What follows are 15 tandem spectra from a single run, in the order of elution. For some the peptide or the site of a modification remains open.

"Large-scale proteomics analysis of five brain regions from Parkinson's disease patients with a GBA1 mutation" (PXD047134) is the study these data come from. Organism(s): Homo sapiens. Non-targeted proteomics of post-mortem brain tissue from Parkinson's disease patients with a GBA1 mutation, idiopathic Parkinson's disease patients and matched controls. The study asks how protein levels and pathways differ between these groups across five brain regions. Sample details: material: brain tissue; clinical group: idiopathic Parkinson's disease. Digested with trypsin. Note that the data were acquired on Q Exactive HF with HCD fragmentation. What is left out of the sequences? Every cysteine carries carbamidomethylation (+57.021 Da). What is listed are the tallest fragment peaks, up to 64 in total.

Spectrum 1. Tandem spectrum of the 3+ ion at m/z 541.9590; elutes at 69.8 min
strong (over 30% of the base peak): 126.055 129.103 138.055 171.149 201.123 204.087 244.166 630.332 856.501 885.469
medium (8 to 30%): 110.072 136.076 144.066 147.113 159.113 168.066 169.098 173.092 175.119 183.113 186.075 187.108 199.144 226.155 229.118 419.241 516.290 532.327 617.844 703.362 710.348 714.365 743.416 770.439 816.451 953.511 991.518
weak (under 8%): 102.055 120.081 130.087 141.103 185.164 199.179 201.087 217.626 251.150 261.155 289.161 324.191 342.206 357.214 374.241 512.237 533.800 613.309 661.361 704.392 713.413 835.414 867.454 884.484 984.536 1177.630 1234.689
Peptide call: no peptide assigned

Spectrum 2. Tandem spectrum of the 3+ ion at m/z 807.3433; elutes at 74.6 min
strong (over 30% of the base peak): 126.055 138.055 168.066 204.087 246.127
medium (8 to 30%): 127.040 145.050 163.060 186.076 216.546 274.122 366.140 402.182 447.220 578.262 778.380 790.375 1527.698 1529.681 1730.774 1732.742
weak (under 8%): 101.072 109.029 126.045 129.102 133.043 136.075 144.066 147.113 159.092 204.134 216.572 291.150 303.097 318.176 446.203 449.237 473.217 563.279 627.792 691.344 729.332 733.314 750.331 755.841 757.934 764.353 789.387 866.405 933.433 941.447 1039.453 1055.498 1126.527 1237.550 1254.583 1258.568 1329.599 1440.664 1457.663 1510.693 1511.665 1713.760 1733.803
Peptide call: CIQAN(+892.32)YSLMENGK (probable, 90%)
Protein match: Apolipoprotein D (APOD, P05090)
Species: Homo sapiens
Peaks accounted for:
- 101.072: Q immonium
- 129.102: y1-H2O
- 133.043: a1
- 136.075: Y immonium
- 138.055: HexNAc fragment
- 144.066: HexNAc fragment
- 147.113: y1
- 168.066: HexNAc-2H2O
- 186.076: HexNAc-H2O
- 204.087: HexNAc
- 204.134: y2
- 246.127: a2
- 274.122: b2
- 318.176: y3
- 366.140: HexHexNAc
- 402.182: b3
- 447.220: y4
- 473.217: b4
- 578.262: y5
- 627.792: y11++
- 691.344: y6
- 750.331: b6
- 764.353: Y0++
- 778.380: y7
- 941.447: y8
- 1055.498: y9
- 1126.527: y10
- 1237.550: y11-NH3
- 1254.583: y11
- 1527.698: Y0
- 1730.774: Y1

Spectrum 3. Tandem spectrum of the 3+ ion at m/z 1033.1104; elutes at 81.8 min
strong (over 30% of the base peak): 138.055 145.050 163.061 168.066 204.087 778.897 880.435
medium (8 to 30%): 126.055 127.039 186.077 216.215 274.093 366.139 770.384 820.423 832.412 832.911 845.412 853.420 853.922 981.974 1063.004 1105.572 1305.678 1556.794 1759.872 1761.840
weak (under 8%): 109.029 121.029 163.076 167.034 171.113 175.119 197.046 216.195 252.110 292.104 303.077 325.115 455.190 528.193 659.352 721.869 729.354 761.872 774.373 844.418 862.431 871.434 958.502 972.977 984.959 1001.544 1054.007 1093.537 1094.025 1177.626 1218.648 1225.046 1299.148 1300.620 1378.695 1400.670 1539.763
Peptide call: NHSIFLADINQER carrying about 1541 Da of N-glycan of unsettled composition (probable, 90%)
Peaks accounted for:
- 138.055: HexNAc fragment
- 168.066: HexNAc-2H2O
- 175.119: y1
- 186.077: HexNAc-H2O
- 204.087: HexNAc
- 252.110: b2
- 366.139: HexHexNAc
- 528.193: Hex2HexNAc
- 659.352: y5
- 721.869: y12++
- 774.373: y6
- 778.897: Y0++
- 845.412: y7
- 880.435: b8-H2O
- 958.502: y8
- 981.974: Y2++
- 1063.004: Y3++
- 1105.572: y9
- 1218.648: y10
- 1225.046: Y5++
- 1305.678: y11
- 1556.794: Y0
- 1759.872: Y1

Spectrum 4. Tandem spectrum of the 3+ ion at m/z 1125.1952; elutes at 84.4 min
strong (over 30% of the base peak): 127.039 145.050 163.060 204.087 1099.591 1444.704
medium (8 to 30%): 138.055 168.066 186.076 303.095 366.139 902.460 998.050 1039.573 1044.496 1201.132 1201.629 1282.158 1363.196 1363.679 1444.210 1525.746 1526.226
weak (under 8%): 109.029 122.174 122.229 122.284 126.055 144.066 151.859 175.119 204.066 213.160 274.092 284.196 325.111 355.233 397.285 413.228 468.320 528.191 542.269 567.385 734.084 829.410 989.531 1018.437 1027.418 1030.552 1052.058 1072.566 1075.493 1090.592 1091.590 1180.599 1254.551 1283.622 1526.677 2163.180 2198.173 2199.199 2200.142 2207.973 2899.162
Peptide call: LVALAVIDEKN(+1378.48)TSVEHTR (probable, 90%)
Protein match: Protein disulfide-isomerase TMX3 (TMX3, Q96JJ7)
Species: Homo sapiens
Peaks accounted for:
- 138.055: HexNAc fragment
- 144.066: HexNAc fragment
- 168.066: HexNAc-2H2O
- 175.119: y1
- 186.076: HexNAc-H2O
- 204.087: HexNAc
- 213.160: b2
- 284.196: b3
- 355.233: internal-VALA
- 366.139: HexHexNAc
- 397.285: b4
- 413.228: y3
- 468.320: b5
- 528.191: Hex2HexNAc
- 542.269: y4
- 567.385: b6
- 829.410: y7
- 902.460: b17-NH3++
- 998.050: Y0++
- 1099.591: Y1++
- 1201.132: Y2++
- 1201.629: Y2++ iso1
- 1282.158: Y3++
- 1363.196: Y4++
- 1444.210: Y5++
- 1444.704: Y5++ iso1
- 2198.173: Y1

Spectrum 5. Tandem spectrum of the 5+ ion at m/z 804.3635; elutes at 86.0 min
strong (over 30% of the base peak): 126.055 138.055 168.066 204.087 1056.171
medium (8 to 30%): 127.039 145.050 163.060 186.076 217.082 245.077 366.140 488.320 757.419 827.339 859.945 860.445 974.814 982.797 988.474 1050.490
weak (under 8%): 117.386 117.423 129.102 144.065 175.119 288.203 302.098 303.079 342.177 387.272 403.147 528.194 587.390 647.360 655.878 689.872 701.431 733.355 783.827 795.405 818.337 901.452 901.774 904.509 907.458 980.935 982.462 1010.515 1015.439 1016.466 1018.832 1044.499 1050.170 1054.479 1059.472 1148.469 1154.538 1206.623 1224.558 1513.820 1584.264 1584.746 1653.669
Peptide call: DEGTYTCALHHSGHSPPISSQN(+1054.37)VTVLR (probable, 90%)
Protein match: Thy-1 membrane glycoprotein (THY1, P04216)
Species: Homo sapiens
Peaks accounted for:
- 138.055: HexNAc fragment
- 144.065: HexNAc fragment
- 168.066: HexNAc-2H2O
- 175.119: y1
- 186.076: HexNAc-H2O
- 204.087: HexNAc
- 217.082: a2
- 245.077: b2
- 288.203: y2
- 302.098: b3
- 342.177: internal-QNV
- 366.140: HexHexNAc
- 387.272: y3
- 403.147: b4
- 488.320: y4
- 528.194: Hex2HexNAc
- 587.390: y5
- 647.360: y12-NH3++
- 655.878: y12++
- 701.431: y6
- 783.827: b14++
- 818.337: b15-H2O++
- 827.339: b15++
- 980.935: b18++
- 988.474: Y0+++
- 1015.439: b19-H2O++
- 1056.171: Y1+++
- 1148.469: b10
- 1653.669: b15

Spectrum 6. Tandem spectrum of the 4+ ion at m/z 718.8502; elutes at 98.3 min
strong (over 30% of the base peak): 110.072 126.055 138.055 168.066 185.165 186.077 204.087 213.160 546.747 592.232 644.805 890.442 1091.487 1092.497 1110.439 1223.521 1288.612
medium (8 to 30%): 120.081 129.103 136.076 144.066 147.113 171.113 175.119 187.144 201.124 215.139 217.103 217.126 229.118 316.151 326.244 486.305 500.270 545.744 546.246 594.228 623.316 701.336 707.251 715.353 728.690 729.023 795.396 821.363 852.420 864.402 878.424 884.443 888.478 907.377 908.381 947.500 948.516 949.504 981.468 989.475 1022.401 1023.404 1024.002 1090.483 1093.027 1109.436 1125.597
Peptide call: DLSGIHTADAVTSLPAMHHSQPMPR plus O-linked sugar of composition HexNAc1 (+203.079 Da), site not determined (probable, 90%)
Peaks accounted for:
- 110.072: H immonium
- 138.055: HexNAc fragment
- 144.066: HexNAc fragment
- 168.066: HexNAc-2H2O
- 171.113: internal-GI
- 175.119: y1
- 186.077: HexNAc-H2O
- 201.124: a2
- 204.087: HexNAc
- 229.118: b2
- 316.151: b3
- 500.270: y4
- 623.316: b6
- 644.805: y11++
- 701.336: y12++
- 715.353: y6
- 728.690: y20+++
- 729.023: y20+++ iso1
- 795.396: b8
- 852.420: y7
- 890.442: Y0+++
- 981.468: b10
- 989.475: y8
- 1024.002: y19++
- 1288.612: y11

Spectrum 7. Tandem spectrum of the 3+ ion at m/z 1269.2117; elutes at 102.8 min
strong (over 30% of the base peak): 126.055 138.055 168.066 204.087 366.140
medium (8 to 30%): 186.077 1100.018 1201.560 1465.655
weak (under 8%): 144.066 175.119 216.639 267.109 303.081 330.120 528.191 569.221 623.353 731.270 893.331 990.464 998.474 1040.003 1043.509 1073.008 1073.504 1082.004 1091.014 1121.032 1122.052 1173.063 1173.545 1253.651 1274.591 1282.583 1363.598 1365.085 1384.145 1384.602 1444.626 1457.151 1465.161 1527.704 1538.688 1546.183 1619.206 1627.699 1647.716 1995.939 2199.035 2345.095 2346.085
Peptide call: HEN(+1809.67)TSSSPIQYEFSLTR (probable, 90%)
Protein match: Thy-1 membrane glycoprotein (THY1, P04216)
Species: Homo sapiens
Peaks accounted for:
- 138.055: HexNAc fragment
- 144.066: HexNAc fragment
- 168.066: HexNAc-2H2O
- 175.119: y1
- 186.077: HexNAc-H2O
- 204.087: HexNAc
- 267.109: b2
- 366.140: HexHexNAc
- 528.191: Hex2HexNAc
- 623.353: y5
- 998.474: Y0++
- 1043.509: y8
- 1100.018: Y1++
- 1201.560: Y2++
- 1253.651: y10
- 1274.591: Y2+Fuc++
- 1282.583: Y3++
- 1363.598: Y4++
- 1444.626: Y5++
- 1995.939: Y0
- 2199.035: Y1
- 2345.095: Y1+Fuc
- 2346.085: Y1+Fuc iso1

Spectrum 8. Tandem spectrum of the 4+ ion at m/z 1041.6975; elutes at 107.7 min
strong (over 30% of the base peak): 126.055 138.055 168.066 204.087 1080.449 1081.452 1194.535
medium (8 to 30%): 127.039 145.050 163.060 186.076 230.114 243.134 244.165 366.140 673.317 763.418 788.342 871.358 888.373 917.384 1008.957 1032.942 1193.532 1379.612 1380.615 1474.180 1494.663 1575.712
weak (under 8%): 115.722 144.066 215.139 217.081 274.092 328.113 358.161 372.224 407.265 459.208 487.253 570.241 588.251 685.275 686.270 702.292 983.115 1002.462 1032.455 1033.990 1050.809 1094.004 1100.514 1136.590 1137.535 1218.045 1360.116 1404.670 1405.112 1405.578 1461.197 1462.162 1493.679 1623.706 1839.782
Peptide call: TQLGNCSGIGDSTHYGYSTGQPCVFIK with an N-glycan of about 1216 Da, composition not settled (probable, 90%)
Peaks accounted for:
- 138.055: HexNAc fragment
- 144.066: HexNAc fragment
- 168.066: HexNAc-2H2O
- 186.076: HexNAc-H2O
- 204.087: HexNAc
- 230.114: b2
- 366.140: HexHexNAc
- 407.265: y3
- 763.418: y6
- 983.115: Y0+++
- 1008.957: y18++
- 1050.809: Y1+++
- 1094.004: y20++
- 1136.590: y10
- 1137.535: y21++
- 1474.180: Y0++
- 1575.712: Y1++

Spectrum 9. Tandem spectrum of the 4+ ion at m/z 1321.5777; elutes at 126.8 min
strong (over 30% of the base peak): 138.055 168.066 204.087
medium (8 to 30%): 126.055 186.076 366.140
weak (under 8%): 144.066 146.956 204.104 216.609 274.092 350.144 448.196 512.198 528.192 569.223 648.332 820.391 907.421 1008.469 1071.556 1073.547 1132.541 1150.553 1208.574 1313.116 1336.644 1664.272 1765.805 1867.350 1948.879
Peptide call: FYHITVSSSQPNSSNDNIQSITSGDWDVTK, glycosylated (about 1956 Da of glycan, composition uncertain) (probable, 90%)
Peaks accounted for:
- 138.055: HexNAc fragment
- 144.066: HexNAc fragment
- 168.066: HexNAc-2H2O
- 186.076: HexNAc-H2O
- 204.087: HexNAc
- 366.140: HexHexNAc
- 448.196: b3
- 512.198: HexHexNAcFuc
- 528.192: Hex2HexNAc
- 648.332: y5
- 820.391: y7
- 907.421: y8
- 1008.469: y9
- 1132.541: b10-H2O
- 1150.553: b10
- 1208.574: y11
- 1336.644: y12
- 1664.272: Y0++
- 1765.805: Y1++
- 1867.350: Y2++
- 1948.879: y18-H2O

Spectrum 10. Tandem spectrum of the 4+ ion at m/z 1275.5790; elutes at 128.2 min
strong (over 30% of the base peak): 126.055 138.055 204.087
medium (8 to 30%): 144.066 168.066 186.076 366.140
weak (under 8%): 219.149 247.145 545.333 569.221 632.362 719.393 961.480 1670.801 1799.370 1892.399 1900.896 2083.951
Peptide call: none found

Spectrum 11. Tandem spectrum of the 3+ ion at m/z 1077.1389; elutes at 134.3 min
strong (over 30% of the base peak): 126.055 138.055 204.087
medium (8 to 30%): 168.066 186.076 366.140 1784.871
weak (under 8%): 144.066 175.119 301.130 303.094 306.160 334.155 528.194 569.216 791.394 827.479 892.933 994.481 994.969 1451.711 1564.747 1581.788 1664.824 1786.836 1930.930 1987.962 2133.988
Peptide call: no peptide assigned

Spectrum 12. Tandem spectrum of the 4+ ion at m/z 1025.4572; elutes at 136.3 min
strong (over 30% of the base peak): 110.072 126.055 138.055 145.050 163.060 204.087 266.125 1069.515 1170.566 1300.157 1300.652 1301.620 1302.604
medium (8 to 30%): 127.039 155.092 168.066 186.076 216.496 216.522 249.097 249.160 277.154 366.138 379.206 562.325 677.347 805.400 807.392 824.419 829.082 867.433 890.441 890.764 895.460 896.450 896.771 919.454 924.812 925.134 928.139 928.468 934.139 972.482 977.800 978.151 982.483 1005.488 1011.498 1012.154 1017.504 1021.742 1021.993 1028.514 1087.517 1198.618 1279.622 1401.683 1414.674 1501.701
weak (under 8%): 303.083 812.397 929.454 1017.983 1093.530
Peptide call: YIITWDHVVALSN(+1702.58)ESTVTGYK (probable, 90%)
Protein match: Contactin-1 (CNTN1, Q12860)
Species: Homo sapiens
Peaks accounted for:
- 110.072: H immonium
- 138.055: HexNAc fragment
- 168.066: HexNAc-2H2O
- 186.076: HexNAc-H2O
- 204.087: HexNAc
- 249.160: a2
- 277.154: b2
- 366.138: HexHexNAc
- 812.397: b14-H2O++
- 929.454: b7
- 1028.514: b8
- 1198.618: b10
- 1300.157: Y1++
- 1300.652: Y1++ iso1
- 1401.683: Y2++

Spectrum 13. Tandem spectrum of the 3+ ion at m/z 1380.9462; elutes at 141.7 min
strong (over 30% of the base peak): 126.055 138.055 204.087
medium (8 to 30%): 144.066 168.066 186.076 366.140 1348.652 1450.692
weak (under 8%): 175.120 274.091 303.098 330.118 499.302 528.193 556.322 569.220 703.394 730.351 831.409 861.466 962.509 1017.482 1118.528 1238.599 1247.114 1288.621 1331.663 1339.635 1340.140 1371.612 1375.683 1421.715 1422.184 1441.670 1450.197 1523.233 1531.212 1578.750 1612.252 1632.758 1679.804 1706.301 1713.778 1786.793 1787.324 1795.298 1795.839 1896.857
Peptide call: KNNMEITWTPMNATSAFGPNLR, glycosylated (about 1648 Da of glycan, composition uncertain) (probable, 90%)
Peaks accounted for:
- 138.055: HexNAc fragment
- 144.066: HexNAc fragment
- 168.066: HexNAc-2H2O
- 175.120: y1
- 186.076: HexNAc-H2O
- 204.087: HexNAc
- 366.140: HexHexNAc
- 499.302: y4
- 528.193: Hex2HexNAc
- 556.322: y5
- 703.394: y6
- 730.351: b6
- 831.409: b7
- 861.466: y8
- 962.509: y9
- 1017.482: b8
- 1118.528: b9
- 1247.114: Y0++
- 1348.652: Y1++
- 1375.683: y13
- 1450.197: Y2++
- 1450.692: Y2++ iso1
- 1523.233: Y2+Fuc++
- 1531.212: Y3++
- 1612.252: Y4++
- 1632.758: b14

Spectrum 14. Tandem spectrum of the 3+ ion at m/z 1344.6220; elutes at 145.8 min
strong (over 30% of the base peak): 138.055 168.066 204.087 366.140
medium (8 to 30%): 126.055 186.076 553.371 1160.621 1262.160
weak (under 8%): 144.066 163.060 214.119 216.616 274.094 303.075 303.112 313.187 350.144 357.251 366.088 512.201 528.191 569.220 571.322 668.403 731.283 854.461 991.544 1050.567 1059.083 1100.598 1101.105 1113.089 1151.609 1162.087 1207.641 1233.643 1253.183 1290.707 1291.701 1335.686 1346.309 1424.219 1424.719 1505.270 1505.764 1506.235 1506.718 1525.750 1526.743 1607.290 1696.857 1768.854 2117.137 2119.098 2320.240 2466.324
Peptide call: VNVVNSTLAEVHWDPVPLK carrying about 1915 Da of N-glycan of unsettled composition (probable, 90%)
Peaks accounted for:
- 138.055: HexNAc fragment
- 144.066: HexNAc fragment
- 168.066: HexNAc-2H2O
- 186.076: HexNAc-H2O
- 204.087: HexNAc
- 214.119: b2
- 313.187: b3
- 357.251: y3
- 366.140: HexHexNAc
- 512.201: HexHexNAcFuc
- 528.191: Hex2HexNAc
- 553.371: y5
- 668.403: y6
- 854.461: y7
- 991.544: y8
- 1059.083: Y0++
- 1160.621: Y1++
- 1233.643: Y1+Fuc++
- 1262.160: Y2++
- 1290.707: y11
- 1291.701: y11 iso1
- 1424.219: Y4++
- 1424.719: Y4++ iso1
- 2117.137: Y0
- 2320.240: Y1
- 2466.324: Y1+Fuc

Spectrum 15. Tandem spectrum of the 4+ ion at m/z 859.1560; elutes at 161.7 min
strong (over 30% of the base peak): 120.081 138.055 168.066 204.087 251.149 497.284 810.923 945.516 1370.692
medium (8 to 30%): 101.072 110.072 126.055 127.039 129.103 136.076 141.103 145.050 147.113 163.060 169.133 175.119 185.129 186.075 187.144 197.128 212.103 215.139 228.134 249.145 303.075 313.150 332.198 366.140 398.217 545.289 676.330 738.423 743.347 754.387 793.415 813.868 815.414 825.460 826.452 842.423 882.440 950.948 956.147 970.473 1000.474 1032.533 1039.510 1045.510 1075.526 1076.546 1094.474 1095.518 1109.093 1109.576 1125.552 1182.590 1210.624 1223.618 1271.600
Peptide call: IGPGEPLELLCN(+1216.42)VSGALPPAGR (probable, 90%)
Protein match: Immunoglobulin superfamily member 8 (IGSF8, Q969P0)
Species: Homo sapiens
Peaks accounted for:
- 138.055: HexNAc fragment
- 168.066: HexNAc-2H2O
- 175.119: y1
- 186.075: HexNAc-H2O
- 204.087: HexNAc
- 212.103: internal-GPG
- 249.145: y5++
- 366.140: HexHexNAc
- 497.284: y5
- 738.423: y8
- 793.415: b8
- 825.460: y9
- 1109.093: Y0++
- 1210.624: Y1++